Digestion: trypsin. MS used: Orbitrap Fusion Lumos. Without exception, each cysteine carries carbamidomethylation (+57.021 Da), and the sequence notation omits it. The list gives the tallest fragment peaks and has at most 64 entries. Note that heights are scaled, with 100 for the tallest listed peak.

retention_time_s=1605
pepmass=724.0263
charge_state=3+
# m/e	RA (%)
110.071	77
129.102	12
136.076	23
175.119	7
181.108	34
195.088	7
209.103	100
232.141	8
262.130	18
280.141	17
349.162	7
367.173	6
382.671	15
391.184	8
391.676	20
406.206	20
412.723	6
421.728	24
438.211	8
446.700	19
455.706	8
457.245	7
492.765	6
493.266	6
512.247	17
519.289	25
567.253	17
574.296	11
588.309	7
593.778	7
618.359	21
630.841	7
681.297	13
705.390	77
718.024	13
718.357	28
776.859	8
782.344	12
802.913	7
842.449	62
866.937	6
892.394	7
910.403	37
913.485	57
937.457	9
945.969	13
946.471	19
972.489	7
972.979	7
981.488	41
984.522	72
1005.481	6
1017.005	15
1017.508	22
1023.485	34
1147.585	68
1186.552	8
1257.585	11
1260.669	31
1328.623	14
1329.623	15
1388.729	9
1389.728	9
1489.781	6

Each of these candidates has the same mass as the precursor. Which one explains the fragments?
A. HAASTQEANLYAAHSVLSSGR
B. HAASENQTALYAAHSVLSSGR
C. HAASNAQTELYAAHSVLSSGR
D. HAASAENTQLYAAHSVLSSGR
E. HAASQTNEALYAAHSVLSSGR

Answer: D, HAASAENTQLYAAHSVLSSGR. Compare the matched b and y ions: 31 for A, 31 for B, 33 for C, 39 for D and 31 for E.

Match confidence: confident, 99%
Marked peaks: 175.12 is y1 | 232.14 is y2 | 406.21 is y4 | 519.29 is y5 | 618.36 is y6 | 705.39 is y7 | 842.45 is y8 | 421.73 is y8++ | 913.49 is y9 | 457.25 is y9++ | 984.52 is y10 | 492.77 is y10++ | 1147.59 is y11 | 574.30 is y11++ | 1260.67 is y12 | 630.84 is y12++ | 1388.73 is y13 | 1489.78 is y14 | 866.94 is y16++ | 945.97 is y18++ | 981.49 is y19++ | 1017.01 is y20++ | 209.10 is b2 | 280.14 is b3 | 367.17 is b4 | 438.21 is b5 | 567.25 is b6 | 681.30 is b7 | 782.34 is b8 | 391.68 is b8++ | 910.40 is b9 | 455.71 is b9++ | 1023.49 is b10 | 512.25 is b10++ | 1186.55 is b11 | 593.78 is b11++ | 1257.59 is b12 | 1328.62 is b13 | 776.86 is b15++ | 412.72 is y8-H2O++ | 937.46 is y18-NH3++ | 972.49 is y19-H2O++ | 972.98 is y19-NH3++ | 262.13 is b3-H2O | 349.16 is b4-H2O | 382.67 is b8-H2O++ | 892.39 is b9-H2O | 446.70 is b9-H2O++ | 1005.48 is b10-H2O | 181.11 is a2 | 718.02 is parent-H2O+++ | 718.36 is parent-NH3+++ | 110.07 is imm. H | 136.08 is imm. Y | 493.27 is y10++ isotope | 946.47 is y18++ isotope | 1017.51 is y20++ isotope | 1329.62 is b13 isotope | 1389.73 is y13 isotope